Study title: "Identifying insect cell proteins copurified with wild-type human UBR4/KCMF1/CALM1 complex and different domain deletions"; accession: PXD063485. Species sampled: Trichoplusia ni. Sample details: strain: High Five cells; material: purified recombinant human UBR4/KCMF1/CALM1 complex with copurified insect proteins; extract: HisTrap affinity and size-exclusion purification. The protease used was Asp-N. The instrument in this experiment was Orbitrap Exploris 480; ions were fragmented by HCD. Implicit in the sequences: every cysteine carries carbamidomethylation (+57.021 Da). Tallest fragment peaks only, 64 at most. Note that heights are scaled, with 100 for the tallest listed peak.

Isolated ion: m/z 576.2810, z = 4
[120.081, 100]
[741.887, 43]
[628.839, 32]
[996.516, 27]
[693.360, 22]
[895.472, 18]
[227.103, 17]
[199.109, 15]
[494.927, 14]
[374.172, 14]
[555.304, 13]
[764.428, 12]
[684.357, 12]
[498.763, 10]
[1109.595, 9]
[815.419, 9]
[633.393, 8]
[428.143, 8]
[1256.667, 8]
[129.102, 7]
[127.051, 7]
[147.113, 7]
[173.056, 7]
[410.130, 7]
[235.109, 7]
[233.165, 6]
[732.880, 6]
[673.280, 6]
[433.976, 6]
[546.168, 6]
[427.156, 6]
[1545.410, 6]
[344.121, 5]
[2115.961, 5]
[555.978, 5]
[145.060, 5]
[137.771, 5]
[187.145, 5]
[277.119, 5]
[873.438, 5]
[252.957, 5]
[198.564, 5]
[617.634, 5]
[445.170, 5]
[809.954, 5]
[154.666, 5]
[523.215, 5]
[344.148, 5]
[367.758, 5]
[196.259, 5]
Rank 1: DGNGTIDFPEFLTMMARKMK (0.99)
Formula: C100H160N26O30S3
Calculated monoisotopic mass: 2301.0956 Da
Error: -0.3 ppm
Intensity explained: 80%
Bonds covered: 13 of 19
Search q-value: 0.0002
Protein match: Calmodulin isoform X1 (LOC113505800, A0A7E5WVW2)
Residues: 63-82
Protein's organism: Trichoplusia ni
Fragment annotation: imm F = 120.081, y1-H2O = 129.102, a2 = 145.060, y1 = 147.113, b2 = 173.056, internal PE-CO = 199.109, internal PE = 227.103, internal EF = 277.119, b4 = 344.121, internal FPE = 374.172, b5-H2O = 427.156, b5-NH3 = 428.143, b5 = 445.170, y12^3 = 494.927, y8^2 = 498.763, y9^2 = 555.304, y10^2 = 628.839, y5 = 633.393, b7 = 673.280, y11-H2O^2 = 684.357, y11^2 = 693.360, y12-H2O^2 = 732.880, y12^2 = 741.887, y6 = 764.428, y13^2 = 815.419, y7 = 895.472, y8 = 996.516, y9 = 1109.595, y10 = 1256.667